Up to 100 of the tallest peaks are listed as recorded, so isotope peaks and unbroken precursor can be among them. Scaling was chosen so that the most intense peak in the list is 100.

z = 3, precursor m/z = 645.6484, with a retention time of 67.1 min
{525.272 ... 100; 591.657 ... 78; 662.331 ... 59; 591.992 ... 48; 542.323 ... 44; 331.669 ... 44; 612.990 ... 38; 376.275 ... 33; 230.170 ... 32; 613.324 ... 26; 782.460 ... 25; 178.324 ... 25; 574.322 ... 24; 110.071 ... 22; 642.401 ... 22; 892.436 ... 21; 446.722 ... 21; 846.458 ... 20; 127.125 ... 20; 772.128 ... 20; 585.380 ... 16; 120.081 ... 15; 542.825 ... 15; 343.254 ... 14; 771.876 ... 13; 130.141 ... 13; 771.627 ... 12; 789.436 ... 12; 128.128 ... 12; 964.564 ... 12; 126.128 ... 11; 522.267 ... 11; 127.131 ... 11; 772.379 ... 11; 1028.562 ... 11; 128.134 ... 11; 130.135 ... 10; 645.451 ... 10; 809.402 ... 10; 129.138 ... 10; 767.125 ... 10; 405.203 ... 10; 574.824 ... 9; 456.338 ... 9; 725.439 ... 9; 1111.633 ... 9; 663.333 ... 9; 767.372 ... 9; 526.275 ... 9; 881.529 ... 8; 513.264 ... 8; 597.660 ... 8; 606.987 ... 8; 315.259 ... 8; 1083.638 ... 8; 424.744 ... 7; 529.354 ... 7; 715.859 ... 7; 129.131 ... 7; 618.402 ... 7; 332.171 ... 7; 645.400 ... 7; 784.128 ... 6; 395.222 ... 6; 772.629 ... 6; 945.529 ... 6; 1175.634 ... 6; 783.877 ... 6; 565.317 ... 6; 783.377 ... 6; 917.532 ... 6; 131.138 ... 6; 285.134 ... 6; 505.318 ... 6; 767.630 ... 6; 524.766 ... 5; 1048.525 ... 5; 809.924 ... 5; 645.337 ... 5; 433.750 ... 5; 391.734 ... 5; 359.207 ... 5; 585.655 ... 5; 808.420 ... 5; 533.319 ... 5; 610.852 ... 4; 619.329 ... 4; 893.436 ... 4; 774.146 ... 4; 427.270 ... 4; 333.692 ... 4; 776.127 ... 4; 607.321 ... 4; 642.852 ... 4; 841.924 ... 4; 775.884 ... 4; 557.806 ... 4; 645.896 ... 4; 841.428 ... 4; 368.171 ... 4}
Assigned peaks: immonium H = 110.071, immonium F = 120.081, reporter = 126.128, reporter = 127.125, reporter = 127.131, reporter = 128.128, reporter = 128.134, reporter = 129.131, reporter = 129.138, reporter = 130.135, reporter = 130.141, reporter = 131.138, whole tag = 230.170, int FH = 285.134, a1 = 315.259, y3(2+) = 331.669, y3(2+)+i = 332.171, b1 = 343.254, y1 = 376.275, y4(2+) = 405.203, y5-98(2+) = 446.722, b2 = 456.338, y7-98(2+) = 524.766, y2 = 525.272, y2+i = 526.275, b3 = 585.380, p-98(3+) = 612.990, p-98(3+)+i = 613.324, b4 = 642.401, y3 = 662.331, y3+i = 663.333, b5-64 = 725.439, b6-64 = 782.460, b5 = 789.436, y4 = 809.402, b6 = 846.458, b7-64 = 881.529, y5-98 = 892.436, y5-98+i = 893.436, a7 = 917.532, b7 = 945.529, b8-98 = 1028.562, y7-98 = 1048.525, b9-98 = 1175.634
Proposed sequence: (tmt)-ILEGM(ox)GVT(ph)FHC(mmts)K(tmt) (prob. 99%)
PTMs: a TMT 6/10/11-plex tag on the N-terminus, oxidation on M5, phosphorylation on T8, methylthio (MMTS) blocking on C11 and a TMT 6/10/11-plex tag on K12
Calculated mass: 1933.9271 Da
Precursor error: -1.9 ppm
Intensity explained: 57%
Order not fixed by the main ion series: none

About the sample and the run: Derived from Mus musculus. Conditions of this sample: strain: C57BL/6J; material: quadriceps muscle; extract: TiO2 phosphopeptide enrichment (acetyl-lysine flow-through); sex: male; mixed groups: young, aged, aged + Corylin, pooled reference. enzyme=trypsin. Mass spectrometer: Orbitrap Fusion Lumos.